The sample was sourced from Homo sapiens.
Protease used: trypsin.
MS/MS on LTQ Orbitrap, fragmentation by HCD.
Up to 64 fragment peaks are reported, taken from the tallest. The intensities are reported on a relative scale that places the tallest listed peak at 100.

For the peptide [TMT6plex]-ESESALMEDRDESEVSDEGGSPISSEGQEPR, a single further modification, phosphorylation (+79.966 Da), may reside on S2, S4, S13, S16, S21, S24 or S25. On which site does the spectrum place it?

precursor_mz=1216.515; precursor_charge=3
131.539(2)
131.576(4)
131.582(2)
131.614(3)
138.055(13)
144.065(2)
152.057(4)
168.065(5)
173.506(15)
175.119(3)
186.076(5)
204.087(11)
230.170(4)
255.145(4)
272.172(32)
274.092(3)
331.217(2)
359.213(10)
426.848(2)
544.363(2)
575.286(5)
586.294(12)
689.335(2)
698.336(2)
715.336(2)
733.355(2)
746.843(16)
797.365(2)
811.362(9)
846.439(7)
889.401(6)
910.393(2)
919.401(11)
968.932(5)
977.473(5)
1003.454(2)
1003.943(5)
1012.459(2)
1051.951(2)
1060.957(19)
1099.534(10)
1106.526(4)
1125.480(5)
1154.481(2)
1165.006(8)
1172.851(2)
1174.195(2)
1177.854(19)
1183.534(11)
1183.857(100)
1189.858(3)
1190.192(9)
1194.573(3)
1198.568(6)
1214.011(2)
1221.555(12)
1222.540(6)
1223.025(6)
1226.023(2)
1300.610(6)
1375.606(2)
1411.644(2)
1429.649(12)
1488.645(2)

Looking at b14^2 at 919.401 and b15^2 at 968.932, the match is with S16, not with S13. Take y13 at 1300.610 and y14 at 1429.649: this evidence fits S16 and not S21. The fragment evidence, y8 at 889.401, y10 at 1099.534 and y14 at 1429.649, agrees with S16 but not with S24. Modified at S16: [TMT6plex]-ESESALMEDRDESEVS[Phospho]DEGGSPISSEGQEPR.

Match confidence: probable
Lower-ranked matches: [TMT6plex]-ESESALMEDRDES[Phospho]EVSDEGGSPISSEGQEPR (unlikely)
Fragment matches, assuming the first: precursor-H3PO4^3 at 1183.86, y2 at 272.17, b17-H3PO4^2 at 1060.96, b11^2 at 746.84, y14 at 1429.65, y5 at 586.29, b9 at 1221.56, b14^2 at 919.40, b1 at 359.21, y10 at 1099.53, b12^2 at 811.36, y22-H3PO4^2 at 1165.01, b6 at 846.44, y8 at 889.40, y13 at 1300.61, b3 at 575.29, b18-H3PO4^2 at 1125.48, b15^2 at 968.93, b7 at 977.47, y2-NH3 at 255.15, tag ion at 230.17, b8 at 1106.53, y1 at 175.12, y6 at 715.34, a1 at 331.22, b10^2 at 689.34, b5 at 733.36, y14-H2O at 1411.64, b21-H3PO4^2 at 1226.02, b14-H2O^2 at 910.39, b16-H3PO4^2 at 1003.45, y22^2 at 1214.01